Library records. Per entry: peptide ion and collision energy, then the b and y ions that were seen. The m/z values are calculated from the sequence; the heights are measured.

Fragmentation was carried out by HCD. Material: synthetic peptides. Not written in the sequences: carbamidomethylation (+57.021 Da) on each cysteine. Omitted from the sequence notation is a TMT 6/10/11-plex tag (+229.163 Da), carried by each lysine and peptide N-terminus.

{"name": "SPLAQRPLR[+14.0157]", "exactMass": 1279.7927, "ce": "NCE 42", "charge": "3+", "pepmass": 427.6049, "mass_to_charge": [189.13, 200.14, 278.19, 302.22, 317.20, 342.22, 377.74, 399.27, 414.26, 434.28, 441.77, 482.81, 490.30, 527.34, 546.84, 598.38, 726.43, 754.47, 867.55], "h": [600, 40, 20, 80, 1000, 30, 40, 430, 50, 30, 50, 200, 10, 420, 10, 160, 30, 10, 10], "annotation": ["y1", "y3++", "y4++", "y2", "b1", "y5++", "y6++", "y3", "b2", "y7++", "b6++", "y8++", "b7++", "b3", "b8++", "b4", "b5", "y6", "y7"]}

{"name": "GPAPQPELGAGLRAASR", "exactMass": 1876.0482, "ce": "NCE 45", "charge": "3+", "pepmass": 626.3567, "mass_to_charge": [175.12, 262.15, 287.19, 333.19, 365.72, 384.24, 401.24, 404.23, 429.75, 455.28, 486.29, 552.33, 560.33, 599.34, 663.37, 680.39, 711.89, 747.41, 777.45, 795.94, 851.98, 858.49, 906.49, 971.57, 1019.57, 1100.62, 1197.67, 1422.78], "h": [210, 20, 220, 30, 10, 60, 10, 90, 20, 1000, 100, 40, 10, 140, 10, 300, 100, 20, 20, 30, 20, 30, 60, 30, 10, 10, 70, 20], "annotation": ["y1", "y2", "b1", "y3", "y7++", "b2", "y8++", "y4", "y9++", "b3", "y10++", "b4", "y5", "y12++", "y13++", "b5", "y14++", "y15++", "b6", "y16++", "b16++", "y9", "b7", "y10", "b8", "y11", "y12", "y14"]}

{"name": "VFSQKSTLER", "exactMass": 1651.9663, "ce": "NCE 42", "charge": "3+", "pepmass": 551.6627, "mass_to_charge": [175.12, 304.16, 329.24, 417.25, 476.31, 481.80, 518.29, 524.83, 545.82, 563.34, 568.35, 589.34, 618.87, 662.87, 675.41, 691.40, 739.93, 962.58, 1177.67, 1324.74], "h": [1000, 50, 360, 60, 180, 40, 40, 230, 40, 100, 220, 120, 250, 290, 90, 90, 190, 20, 30, 60], "annotation": ["y1", "y2", "b1", "y3", "b2", "y6++", "y4", "b5++", "y7++", "b3", "b6++", "y8++", "b7++", "y9++", "b8++", "b4", "b9++", "y6", "y8", "y9"]}